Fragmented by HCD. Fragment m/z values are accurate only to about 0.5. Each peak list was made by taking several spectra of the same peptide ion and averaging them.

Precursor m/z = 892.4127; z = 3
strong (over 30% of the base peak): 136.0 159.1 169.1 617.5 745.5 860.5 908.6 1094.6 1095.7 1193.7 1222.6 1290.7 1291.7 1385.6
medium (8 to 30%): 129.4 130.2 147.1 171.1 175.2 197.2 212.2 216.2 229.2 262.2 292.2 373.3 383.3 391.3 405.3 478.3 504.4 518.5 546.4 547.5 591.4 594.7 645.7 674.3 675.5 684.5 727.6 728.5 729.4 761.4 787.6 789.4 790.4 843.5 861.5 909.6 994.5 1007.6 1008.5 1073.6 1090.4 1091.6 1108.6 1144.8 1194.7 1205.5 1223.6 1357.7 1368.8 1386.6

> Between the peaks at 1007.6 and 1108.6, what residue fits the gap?
The gap comes to 101.0. The residue that fits is threonine (T), residue mass 101.0.

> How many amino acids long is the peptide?
Residue count: 21.

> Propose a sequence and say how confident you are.
1. NNYEMHAFTNYPVWYQLIEDK - 99%

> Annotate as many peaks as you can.
1094.6: y8, 136.0: imm Y, 1290.7: y10, 908.6: y7, 1291.7: y10 iso1, 1095.7: y8 iso1, 159.1: imm W, 1222.6: b10, 1385.6: b11, 617.5: y5, 860.5: b7, 1193.7: y9, 745.5: y6, 262.2: y2, 909.6: y7 iso1, 391.3: y3, 504.4: y4, 1007.6: b8, 373.3: y3-H2O or y6 2+, 229.2: b2, 728.5: y6-NH3, 1108.6: b9, 147.1: y1, 789.4: b6, 727.6: y11 2+, 1386.6: b11 iso1, 1223.6: b10 iso1, 684.5: b11-H2O 2+, 1091.6: b9-NH3, 1194.7: y9 iso1, 212.2: b2-NH3, 761.4: a6, 1008.5: b8 iso1, 1090.4: b9-H2O, 861.5: b7 iso1

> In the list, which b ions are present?
b2, b6, b7, b8, b9, b10 and b11.

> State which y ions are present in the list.
y1, y2, y3, y4, y5, y6, y7, y8, y9, y10 and y11.

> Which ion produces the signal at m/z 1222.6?
At m/z 1222.6: b10, corresponding to the first 10 residues (NNYEMHAFTN), charge 1+.